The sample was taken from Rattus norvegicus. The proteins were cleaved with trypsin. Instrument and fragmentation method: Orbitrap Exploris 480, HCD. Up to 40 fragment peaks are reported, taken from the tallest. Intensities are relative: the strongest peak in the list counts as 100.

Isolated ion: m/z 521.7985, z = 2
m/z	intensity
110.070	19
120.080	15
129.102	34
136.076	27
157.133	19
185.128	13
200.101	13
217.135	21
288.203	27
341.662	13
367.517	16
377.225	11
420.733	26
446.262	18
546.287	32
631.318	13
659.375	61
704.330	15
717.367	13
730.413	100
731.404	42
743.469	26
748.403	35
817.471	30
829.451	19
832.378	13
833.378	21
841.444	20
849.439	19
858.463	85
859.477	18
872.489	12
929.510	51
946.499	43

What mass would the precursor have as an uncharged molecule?
1041.582 Da, calculated as (m/z − 1.00728) × 2.

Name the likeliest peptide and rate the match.
IAQALEELR [0.99]

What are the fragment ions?
288.203 (y2), 546.287 (y4), 659.375 (y5), 730.413 (y6), 858.463 (y7), 929.510 (y8), 185.128 (b2), 841.444 (y7-NH3), 420.733 (y7-H2O^2+), 157.133 (a2), 200.101 (AQ internal)

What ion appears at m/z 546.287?
m/z 546.287 is due to y4, that is, the last 4 residues (EELR), charge 1+.